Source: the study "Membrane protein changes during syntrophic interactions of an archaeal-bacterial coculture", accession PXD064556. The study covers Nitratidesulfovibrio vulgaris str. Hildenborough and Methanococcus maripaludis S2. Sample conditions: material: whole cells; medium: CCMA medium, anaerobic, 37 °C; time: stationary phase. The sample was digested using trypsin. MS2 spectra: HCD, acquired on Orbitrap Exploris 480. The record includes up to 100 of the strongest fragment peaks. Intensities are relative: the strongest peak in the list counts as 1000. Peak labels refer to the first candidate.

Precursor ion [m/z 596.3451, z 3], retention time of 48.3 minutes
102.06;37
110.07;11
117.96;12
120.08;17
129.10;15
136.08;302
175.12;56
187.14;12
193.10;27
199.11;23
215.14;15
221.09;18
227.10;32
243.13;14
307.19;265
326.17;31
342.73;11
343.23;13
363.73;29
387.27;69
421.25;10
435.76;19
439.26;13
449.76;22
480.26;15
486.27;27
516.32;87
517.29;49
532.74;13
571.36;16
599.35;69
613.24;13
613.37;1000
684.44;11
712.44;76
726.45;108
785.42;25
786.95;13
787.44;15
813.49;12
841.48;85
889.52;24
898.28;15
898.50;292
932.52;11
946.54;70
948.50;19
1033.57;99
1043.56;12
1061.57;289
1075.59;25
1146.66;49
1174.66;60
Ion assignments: 175.12 [y1 +R] | 387.27 [y3 +VL] | 516.32 [y4 +E] | 613.37 [y5 +P] | 307.19 [y5^2+] | 726.45 [y6 +L] | 363.73 [y6^2+] | 889.52 [y7 +Y] | 946.54 [y8 +G] | 1075.59 [y9 +E] | 786.95 [y13^2+] | 215.14 [b2 +TI] | 486.27 [b4 +RD] | 599.35 [b5 +I] | 712.44 [b6 +L] | 841.48 [b7 +E] | 421.25 [b7^2+] | 898.50 [b8 +G] | 449.76 [b8^2+] | 1061.57 [b9 +Y] | 1174.66 [b10 +L] | 1043.56 [b9-H2O] | 187.14 [a2] | 571.36 [a5] | 684.44 [a6] | 813.49 [a7] | 1033.57 [a9] | 1146.66 [a10] | 193.10 [internal-GY-CO] | 199.11 [internal-PE-CO] | 221.09 [internal-GY] | 227.10 [internal-PE] | 243.13 [internal-LE] | 326.17 [internal-PEV] | 439.26 [internal-LPEV] | 102.06 [imm E] | 136.08 [imm Y]
Candidate: TIRDILEGYLPEVLR
Confidence: 99%
Mods: none; Molecular formula: C81H135N21O24; Error: +8.2 ppm; Matched intensity: 93%; Source protein: Cysteine--tRNA ligase (cysS, Q72BQ5); Location: 275-289; Protein's organism: Nitratidesulfovibrio vulgaris; Precursor neutral mass: 1786.013 Da